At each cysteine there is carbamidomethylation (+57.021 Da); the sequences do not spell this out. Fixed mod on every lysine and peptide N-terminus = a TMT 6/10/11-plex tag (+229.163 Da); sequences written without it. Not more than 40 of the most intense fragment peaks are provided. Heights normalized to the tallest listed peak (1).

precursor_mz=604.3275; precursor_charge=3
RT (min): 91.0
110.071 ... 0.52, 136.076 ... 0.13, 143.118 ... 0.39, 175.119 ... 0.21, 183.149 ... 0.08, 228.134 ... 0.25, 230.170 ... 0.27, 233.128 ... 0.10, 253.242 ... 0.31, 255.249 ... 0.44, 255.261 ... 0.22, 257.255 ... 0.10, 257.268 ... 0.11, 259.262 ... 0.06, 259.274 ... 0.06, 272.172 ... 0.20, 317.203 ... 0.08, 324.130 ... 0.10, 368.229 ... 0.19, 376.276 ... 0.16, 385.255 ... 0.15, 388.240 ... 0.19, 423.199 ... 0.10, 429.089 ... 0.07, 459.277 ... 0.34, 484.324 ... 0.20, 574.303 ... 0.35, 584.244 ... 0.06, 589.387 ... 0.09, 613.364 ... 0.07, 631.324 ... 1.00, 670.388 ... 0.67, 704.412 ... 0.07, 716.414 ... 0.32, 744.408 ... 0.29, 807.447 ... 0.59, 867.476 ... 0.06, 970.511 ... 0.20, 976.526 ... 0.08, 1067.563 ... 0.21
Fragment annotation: 110.071 = immonium H, 136.076 = immonium Y, 175.119 = y1, 230.170 = intact tag, 317.203 = b1, 324.130 = int HGE, 368.229 = y3-NH3, 385.255 = y3, 388.240 = b2, 423.199 = int HGEV, 459.277 = b3, 484.324 = y4, 574.303 = b4, 584.244 = int PYHGE, 613.364 = y5, 631.324 = b5, 670.388 = y6, 716.414 = a6, 744.408 = b6, 807.447 = y7, 970.511 = y8, 1067.563 = y9
Leading candidate: SAAN[+0.9840]GIPYHGEVPIR (confidence 99%)
Precursor mass error: +1.7 ppm
Matched intensity: 69%
Bonds covered: 13 of 14
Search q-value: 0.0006
Neutral mass: 1809.961 Da
Residues the ladder does not order: P13-I14

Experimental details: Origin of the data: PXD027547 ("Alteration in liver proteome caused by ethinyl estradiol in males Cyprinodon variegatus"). In terms of species, the sample is from Cyprinodon variegatus. The study asks how the synthetic estrogen ethinyl estradiol changes the liver proteome of adult male sheepshead minnow. Fish were exposed to 100 ng/L ethinyl estradiol or a DMSO solvent control for 7 days. Five pools per treatment, each of three fish, were labelled in one TMT10-plex set and split into 8 fractions. Sample details: run type: fraction series; material: liver; sex: male; TMT mix: 5 ethinyl estradiol 100 ng/L pools and 5 solvent control (DMSO) pools; time: 7 days exposure. The enzyme used for digestion was trypsin. Measurements were performed with LTQ Orbitrap Elite as the instrument.